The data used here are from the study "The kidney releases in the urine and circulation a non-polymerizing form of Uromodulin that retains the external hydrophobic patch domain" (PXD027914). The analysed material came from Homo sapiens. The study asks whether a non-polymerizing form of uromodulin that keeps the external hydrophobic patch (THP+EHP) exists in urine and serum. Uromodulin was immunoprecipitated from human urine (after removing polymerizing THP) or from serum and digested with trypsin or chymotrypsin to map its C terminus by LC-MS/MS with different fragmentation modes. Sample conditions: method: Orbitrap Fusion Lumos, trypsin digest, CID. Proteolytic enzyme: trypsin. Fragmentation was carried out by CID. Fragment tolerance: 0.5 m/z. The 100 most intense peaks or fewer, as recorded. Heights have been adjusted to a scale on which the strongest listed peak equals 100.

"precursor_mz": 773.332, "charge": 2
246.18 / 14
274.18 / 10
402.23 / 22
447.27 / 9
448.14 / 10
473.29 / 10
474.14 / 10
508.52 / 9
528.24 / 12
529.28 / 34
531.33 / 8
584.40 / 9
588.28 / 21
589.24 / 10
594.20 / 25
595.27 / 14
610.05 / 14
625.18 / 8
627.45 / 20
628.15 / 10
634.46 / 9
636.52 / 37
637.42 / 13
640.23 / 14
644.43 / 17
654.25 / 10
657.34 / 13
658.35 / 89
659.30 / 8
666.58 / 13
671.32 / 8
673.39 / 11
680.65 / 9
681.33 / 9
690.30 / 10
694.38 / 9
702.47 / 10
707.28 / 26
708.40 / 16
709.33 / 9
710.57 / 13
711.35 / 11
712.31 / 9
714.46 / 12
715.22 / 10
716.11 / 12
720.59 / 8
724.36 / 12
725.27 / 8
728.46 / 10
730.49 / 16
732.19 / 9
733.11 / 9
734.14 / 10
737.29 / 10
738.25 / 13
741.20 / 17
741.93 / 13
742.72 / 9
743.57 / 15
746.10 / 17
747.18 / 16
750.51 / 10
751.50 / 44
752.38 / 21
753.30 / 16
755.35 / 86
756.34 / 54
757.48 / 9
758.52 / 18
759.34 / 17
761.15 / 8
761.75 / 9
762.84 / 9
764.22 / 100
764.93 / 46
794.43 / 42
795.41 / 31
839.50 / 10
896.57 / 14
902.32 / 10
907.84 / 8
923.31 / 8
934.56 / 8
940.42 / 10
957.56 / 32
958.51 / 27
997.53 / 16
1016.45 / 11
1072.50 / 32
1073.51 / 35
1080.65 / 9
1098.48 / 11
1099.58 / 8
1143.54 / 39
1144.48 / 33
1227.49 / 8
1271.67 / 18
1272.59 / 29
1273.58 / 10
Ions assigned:
  448.14 y4
  595.27 y5 +M[Oxidation]
  708.40 y6 +L
  795.41 y7 +S
  958.51 y8 +Y
  1073.51 y9 +N[Deamidated]
  1144.48 y10 +A
  1272.59 y11 +Q
  274.18 b2 +C[Carbamidomethyl]I
  402.23 b3 +Q
  473.29 b4 +A
  588.28 b5 +N[Deamidated]
  751.50 b6 +Y
  1098.48 b9 +SLM[Oxidation]
  1227.49 b10 +E
  940.42 y8-H2O
  246.18 a2
  764.22 p-H2O++
  589.24 b5 isotope
  709.33 y6 isotope
  752.38 b6 isotope
  1099.58 b9 isotope
  1273.58 y11 isotope
Candidates:
#1 C[Carbamidomethyl]IQAN[Deamidated]YSLM[Oxidation]EN[Deamidated]GK, 95%
Modifications: carbamidomethylation on C1, deamidation on N5, oxidation on M9 and deamidation on N11; Molecular formula: C63H100N16O25S2; Monoisotopic mass: 1544.6487 Da; Matched intensity: 28%; Cleavages seen: 9 of 12; From protein: Apolipoprotein D (APOD, P05090); Position in protein: 61-73; Neutral mass: 1544.649 Da